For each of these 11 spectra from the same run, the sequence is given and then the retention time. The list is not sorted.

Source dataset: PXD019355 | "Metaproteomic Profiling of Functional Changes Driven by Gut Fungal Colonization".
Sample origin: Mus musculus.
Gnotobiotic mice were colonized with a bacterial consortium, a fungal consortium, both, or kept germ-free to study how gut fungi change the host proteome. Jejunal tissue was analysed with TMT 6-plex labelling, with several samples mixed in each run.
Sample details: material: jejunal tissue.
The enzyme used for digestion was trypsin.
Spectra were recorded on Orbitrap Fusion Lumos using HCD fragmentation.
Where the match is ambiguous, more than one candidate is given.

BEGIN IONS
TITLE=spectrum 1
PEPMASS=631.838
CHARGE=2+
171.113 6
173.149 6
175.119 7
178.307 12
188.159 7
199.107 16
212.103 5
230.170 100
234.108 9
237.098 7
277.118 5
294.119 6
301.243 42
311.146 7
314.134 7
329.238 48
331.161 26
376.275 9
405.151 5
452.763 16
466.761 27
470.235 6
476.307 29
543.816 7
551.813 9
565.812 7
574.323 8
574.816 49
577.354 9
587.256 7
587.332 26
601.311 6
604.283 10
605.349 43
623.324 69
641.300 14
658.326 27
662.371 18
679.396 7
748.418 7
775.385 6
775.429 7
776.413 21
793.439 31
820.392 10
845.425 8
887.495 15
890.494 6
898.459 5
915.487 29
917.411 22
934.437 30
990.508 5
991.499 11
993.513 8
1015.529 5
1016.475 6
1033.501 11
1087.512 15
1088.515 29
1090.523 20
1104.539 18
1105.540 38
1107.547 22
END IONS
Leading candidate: [TMT6plex]-VFEGNRPTN
Estimated confidence: 99%
Fragment annotation:
171.113 → int(PT-CO)
199.107 → int(PT)
230.170 → whole tag
234.108 → y2
277.118 → int(FE)
301.243 → a1
314.134 → y3-NH3
329.238 → b1
331.161 → y3
466.761 → b6^2
470.235 → y4-NH3
476.307 → b2
565.812 → b8^2
577.354 → a3
605.349 → b3
623.324 → precursor-NH3^2
641.300 → y6-NH3
658.326 → y6
662.371 → b4
748.418 → a5
776.413 → b5
915.487 → b6-NH3
917.411 → y8-NH3
934.437 → y8
tR = 36.5 min

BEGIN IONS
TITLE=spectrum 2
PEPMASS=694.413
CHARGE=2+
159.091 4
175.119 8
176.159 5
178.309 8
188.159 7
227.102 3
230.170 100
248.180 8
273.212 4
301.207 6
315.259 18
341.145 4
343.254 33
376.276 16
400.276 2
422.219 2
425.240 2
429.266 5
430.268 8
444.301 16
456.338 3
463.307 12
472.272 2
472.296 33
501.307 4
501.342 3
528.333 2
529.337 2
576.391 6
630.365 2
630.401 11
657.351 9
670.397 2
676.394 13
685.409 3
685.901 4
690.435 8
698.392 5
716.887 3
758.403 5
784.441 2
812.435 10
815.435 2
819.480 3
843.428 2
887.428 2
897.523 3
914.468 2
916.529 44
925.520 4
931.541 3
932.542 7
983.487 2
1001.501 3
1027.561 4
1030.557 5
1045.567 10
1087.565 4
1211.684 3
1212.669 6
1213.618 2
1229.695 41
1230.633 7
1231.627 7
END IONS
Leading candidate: [TMT6plex]-LEPENLSK[TMT6plex]
Estimated confidence: 99%
Fragment annotation:
227.102 → int(EP)
230.170 → whole tag
315.259 → a1
341.145 → int(PEN)
343.254 → b1
376.276 → y1
444.301 → a2
463.307 → y2
472.296 → b2
576.391 → y3
670.397 → a4
685.409 → precursor-H2O^2
685.901 → precursor-NH3^2
690.435 → y4
698.392 → b4
784.441 → a5
812.435 → b5
819.480 → y5
897.523 → a6
916.529 → y6
925.520 → b6
1027.561 → y7-H2O
1045.567 → y7
tR = 64.4 min

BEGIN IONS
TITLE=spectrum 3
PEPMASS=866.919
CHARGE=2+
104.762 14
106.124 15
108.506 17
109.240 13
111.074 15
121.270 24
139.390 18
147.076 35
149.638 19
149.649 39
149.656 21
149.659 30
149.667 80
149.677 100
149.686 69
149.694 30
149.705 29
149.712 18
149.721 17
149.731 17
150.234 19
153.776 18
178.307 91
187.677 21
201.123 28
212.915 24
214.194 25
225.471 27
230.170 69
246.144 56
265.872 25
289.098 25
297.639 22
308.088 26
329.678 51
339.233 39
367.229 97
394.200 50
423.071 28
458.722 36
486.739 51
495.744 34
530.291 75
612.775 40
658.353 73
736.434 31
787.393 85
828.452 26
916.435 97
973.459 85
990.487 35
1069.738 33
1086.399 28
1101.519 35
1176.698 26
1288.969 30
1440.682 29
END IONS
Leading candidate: [TMT6plex]-HYQEEGQGTEVVQ
Estimated confidence: 99%
Fragment annotation:
147.076 → y1
230.170 → whole tag
246.144 → y2
339.233 → a1
367.229 → b1
530.291 → b2
658.353 → b3
787.393 → b4
916.435 → b5
973.459 → b6
1101.519 → b7
tR = 33.3 min

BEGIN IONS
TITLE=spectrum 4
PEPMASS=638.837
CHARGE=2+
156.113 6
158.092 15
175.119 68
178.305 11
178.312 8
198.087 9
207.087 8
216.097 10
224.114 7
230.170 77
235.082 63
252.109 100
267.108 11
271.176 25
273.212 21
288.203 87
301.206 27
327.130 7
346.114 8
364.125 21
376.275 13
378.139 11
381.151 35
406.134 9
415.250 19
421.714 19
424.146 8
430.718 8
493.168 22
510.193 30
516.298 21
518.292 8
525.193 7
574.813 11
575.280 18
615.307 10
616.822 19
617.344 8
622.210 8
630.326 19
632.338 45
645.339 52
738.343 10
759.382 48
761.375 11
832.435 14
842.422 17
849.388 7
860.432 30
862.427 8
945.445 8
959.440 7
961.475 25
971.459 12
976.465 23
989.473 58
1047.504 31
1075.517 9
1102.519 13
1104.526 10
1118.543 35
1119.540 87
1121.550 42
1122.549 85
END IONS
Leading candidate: [TMT6plex]-ANTENTELR
Estimated confidence: 99%
Fragment annotation:
158.092 → y1-NH3
175.119 → y1
230.170 → whole tag
271.176 → y2-NH3
273.212 → a1
288.203 → y2
301.206 → b1
415.250 → b2
516.298 → b3
518.292 → y4
615.307 → y5-NH3
617.344 → a4
630.326 → precursor-NH3^2
632.338 → y5
645.339 → b4
759.382 → b5
761.375 → y6
832.435 → a6
842.422 → b6-H2O
860.432 → b6
862.427 → y7
959.440 → y8-NH3
961.475 → a7
971.459 → b7-H2O
976.465 → y8
989.473 → b7
tR = 22.1 min

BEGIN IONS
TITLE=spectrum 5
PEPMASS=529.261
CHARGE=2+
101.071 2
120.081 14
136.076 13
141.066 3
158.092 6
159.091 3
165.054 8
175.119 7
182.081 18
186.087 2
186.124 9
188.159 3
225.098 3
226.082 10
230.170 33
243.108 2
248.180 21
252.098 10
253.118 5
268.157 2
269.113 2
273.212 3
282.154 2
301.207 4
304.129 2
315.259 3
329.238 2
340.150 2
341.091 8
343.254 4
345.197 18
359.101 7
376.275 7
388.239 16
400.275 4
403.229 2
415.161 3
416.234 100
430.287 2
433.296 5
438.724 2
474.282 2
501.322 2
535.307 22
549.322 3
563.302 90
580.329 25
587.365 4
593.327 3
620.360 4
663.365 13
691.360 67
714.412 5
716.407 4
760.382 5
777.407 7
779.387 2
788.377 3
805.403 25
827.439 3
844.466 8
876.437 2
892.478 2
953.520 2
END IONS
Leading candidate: [TMT6plex]-DAFQNAY
Estimated confidence: 98%
Fragment annotation:
101.071 → Imm-Q
120.081 → Imm-F
136.076 → Imm-Y
158.092 → int(NA-CO)
182.081 → y1
186.087 → int(NA)
230.170 → whole tag
243.108 → int(QN)
253.118 → y2
345.197 → b1
388.239 → a2
416.234 → b2
535.307 → a3
563.302 → b3
663.365 → a4
691.360 → b4
777.407 → a5
788.377 → b5-NH3
805.403 → b5
876.437 → b6
tR = 67.5 min

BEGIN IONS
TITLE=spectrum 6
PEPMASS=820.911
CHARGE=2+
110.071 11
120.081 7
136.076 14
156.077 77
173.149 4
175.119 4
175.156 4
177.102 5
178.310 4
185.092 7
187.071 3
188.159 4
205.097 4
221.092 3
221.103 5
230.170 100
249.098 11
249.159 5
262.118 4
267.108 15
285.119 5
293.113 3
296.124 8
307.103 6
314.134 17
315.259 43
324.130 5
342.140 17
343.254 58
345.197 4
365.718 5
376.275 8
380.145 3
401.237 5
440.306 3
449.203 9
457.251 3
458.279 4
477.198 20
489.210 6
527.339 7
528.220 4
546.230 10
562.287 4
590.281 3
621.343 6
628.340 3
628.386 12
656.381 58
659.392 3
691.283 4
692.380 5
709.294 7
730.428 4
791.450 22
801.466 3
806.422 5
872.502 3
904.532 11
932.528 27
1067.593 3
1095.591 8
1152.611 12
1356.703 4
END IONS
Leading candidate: [TMT6plex]-LPSEYIYGFGEH
Estimated confidence: 99%
Fragment annotation:
110.071 → Imm-H
120.081 → Imm-F
136.076 → Imm-Y
156.077 → y1
177.102 → int(GF-CO)
185.092 → int(PS)
187.071 → int(GE)
205.097 → int(GF)
221.092 → int(YG)
230.170 → whole tag
262.118 → int(GFG)
267.108 → y2-H2O
285.119 → y2
293.113 → int(EY)
296.124 → int(PSE-H2O)
314.134 → int(PSE)
315.259 → a1
324.130 → y3-H2O
342.140 → y3
343.254 → b1
380.145 → int(SEY)
440.306 → b2
477.198 → int(PSEY)
489.210 → y4
527.339 → b3
528.220 → y5-H2O
546.230 → y5
590.281 → int(PSEYI)
628.386 → a4
656.381 → b4
691.283 → y6-H2O
709.294 → y6
904.532 → a6
932.528 → b6
1067.593 → a7
1095.591 → b7
1152.611 → b8
1356.703 → b10
tR = 105.7 min

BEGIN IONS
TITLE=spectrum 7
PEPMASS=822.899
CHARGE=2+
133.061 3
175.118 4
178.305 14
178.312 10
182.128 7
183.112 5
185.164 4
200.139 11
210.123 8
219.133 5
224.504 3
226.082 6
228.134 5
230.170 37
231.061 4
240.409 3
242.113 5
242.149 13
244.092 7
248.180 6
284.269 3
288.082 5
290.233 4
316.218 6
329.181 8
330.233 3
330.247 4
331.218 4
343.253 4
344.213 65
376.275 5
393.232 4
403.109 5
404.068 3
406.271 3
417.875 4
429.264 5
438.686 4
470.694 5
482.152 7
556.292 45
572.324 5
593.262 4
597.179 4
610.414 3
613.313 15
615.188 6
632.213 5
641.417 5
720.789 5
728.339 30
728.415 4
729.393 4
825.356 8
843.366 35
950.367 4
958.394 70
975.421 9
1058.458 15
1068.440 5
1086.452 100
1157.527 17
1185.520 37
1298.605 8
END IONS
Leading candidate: [TMT6plex]-NPDGDDDQVIQVT
Estimated confidence: 99%
Fragment annotation:
200.139 → int(QV-CO)
219.133 → y2
228.134 → int(QV)
230.170 → whole tag
231.061 → int(DD)
242.149 → int(IQ)
244.092 → int(DQ)
288.082 → int(DGD)
316.218 → a1
329.181 → y3-H2O
344.213 → b1
403.109 → int(DGDD)
556.292 → b3
613.313 → b4
615.188 → int(PDGDDD)
728.339 → b5
825.356 → b6-H2O
843.366 → b6
958.394 → b7
1058.458 → a8
1068.440 → b8-H2O
1086.452 → b8
1157.527 → a9
1185.520 → b9
1298.605 → b10
tR = 75.9 min

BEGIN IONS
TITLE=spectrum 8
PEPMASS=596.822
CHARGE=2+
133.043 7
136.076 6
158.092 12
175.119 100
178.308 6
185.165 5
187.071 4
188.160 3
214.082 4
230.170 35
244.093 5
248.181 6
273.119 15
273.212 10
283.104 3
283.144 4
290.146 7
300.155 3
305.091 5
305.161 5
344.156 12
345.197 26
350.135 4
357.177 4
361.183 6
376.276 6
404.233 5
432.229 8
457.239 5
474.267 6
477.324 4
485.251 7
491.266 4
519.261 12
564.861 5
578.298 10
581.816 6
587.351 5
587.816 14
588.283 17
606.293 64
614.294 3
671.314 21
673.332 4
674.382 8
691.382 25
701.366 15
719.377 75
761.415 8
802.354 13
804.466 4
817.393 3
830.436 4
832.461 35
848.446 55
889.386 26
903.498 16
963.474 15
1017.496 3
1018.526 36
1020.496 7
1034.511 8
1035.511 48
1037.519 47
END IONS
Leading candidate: [TMT6plex]-DSSSILADR
Estimated confidence: 99%
Fragment annotation:
158.092 → y1-NH3
175.119 → y1
187.071 → int(AD)
230.170 → whole tag
273.119 → y2-NH3
290.146 → y2
300.155 → int(LAD)
344.156 → y3-NH3
345.197 → b1
361.183 → y3
404.233 → a2
432.229 → b2
457.239 → y4-NH3
474.267 → y4
491.266 → a3
519.261 → b3
578.298 → a4
587.351 → y5
587.816 → precursor-H2O^2
588.283 → b4-H2O
606.293 → b4
674.382 → y6
691.382 → a5
701.366 → b5-H2O
719.377 → b5
761.415 → y7
804.466 → a6
830.436 → y8-H2O
832.461 → b6
848.446 → y8
903.498 → b7
1018.526 → b8
tR = 44.3 min

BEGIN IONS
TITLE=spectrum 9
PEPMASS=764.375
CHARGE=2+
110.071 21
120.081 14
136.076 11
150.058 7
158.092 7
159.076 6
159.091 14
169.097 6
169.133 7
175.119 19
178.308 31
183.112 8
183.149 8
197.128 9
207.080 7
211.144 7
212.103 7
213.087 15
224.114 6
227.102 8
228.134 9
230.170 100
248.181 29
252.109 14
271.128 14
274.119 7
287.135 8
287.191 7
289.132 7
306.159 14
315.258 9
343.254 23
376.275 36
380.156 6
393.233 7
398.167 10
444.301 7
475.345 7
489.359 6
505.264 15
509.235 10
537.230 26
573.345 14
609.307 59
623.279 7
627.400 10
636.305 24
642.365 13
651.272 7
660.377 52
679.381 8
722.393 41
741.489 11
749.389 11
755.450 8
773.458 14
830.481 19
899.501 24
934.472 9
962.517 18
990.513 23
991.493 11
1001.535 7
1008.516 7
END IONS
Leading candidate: [TMT6plex]-ITESIGC[Carbamidomethyl]VMTGM
Estimated confidence: 99%
Fragment annotation:
150.058 → y1
207.080 → y2
230.170 → whole tag
315.258 → a1
343.254 → b1
444.301 → b2
573.345 → b3
642.365 → b4-H2O
660.377 → b4
755.450 → b5-H2O
773.458 → b5
830.481 → b6
962.517 → a7
990.513 → b7
tR = 119.4 min

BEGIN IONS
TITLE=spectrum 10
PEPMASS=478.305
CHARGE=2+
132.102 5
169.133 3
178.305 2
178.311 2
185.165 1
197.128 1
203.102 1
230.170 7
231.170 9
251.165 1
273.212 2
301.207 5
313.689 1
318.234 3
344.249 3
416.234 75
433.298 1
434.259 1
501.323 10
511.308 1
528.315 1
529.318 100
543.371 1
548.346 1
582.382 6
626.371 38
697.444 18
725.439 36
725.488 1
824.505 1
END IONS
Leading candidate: [TMT6plex]-ADIPVVI
Estimated confidence: 99%
Fragment annotation:
132.102 → y1
169.133 → int(PV-CO)
197.128 → int(PV)
230.170 → whole tag
231.170 → y2
273.212 → a1
301.207 → b1
416.234 → b2
501.323 → a3
511.308 → b3-H2O
529.318 → b3
626.371 → b4
697.444 → a5
725.439 → b5
824.505 → b6
tR = 114.8 min

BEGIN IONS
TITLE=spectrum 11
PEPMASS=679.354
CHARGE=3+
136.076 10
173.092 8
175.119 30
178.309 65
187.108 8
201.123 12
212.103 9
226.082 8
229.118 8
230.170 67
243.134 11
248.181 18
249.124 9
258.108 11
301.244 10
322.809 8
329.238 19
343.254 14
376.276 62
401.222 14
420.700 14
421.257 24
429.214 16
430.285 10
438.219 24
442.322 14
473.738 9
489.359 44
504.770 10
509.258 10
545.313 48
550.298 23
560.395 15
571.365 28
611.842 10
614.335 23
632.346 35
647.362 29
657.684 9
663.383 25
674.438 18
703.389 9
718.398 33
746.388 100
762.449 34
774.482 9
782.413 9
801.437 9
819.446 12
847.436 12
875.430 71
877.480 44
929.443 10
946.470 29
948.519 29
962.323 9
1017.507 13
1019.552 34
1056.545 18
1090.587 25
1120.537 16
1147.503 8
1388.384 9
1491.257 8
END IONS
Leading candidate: [TMT6plex]-LSDSNEAAAADVLEFVR
Estimated confidence: 99%
Fragment annotation:
175.119 → y1
230.170 → whole tag
243.134 → int(LE)
258.108 → int(AAD)
343.254 → b1
421.257 → y3
430.285 → b2
545.313 → b3
550.298 → y4
614.335 → b4-H2O
632.346 → b4
663.383 → y5
718.398 → a5
746.388 → b5
762.449 → y6
847.436 → a6
875.430 → b6
877.480 → y7
929.443 → b7-NH3
946.470 → b7
948.519 → y8
1017.507 → b8
1019.552 → y9
1090.587 → y10
tR = 115.3 min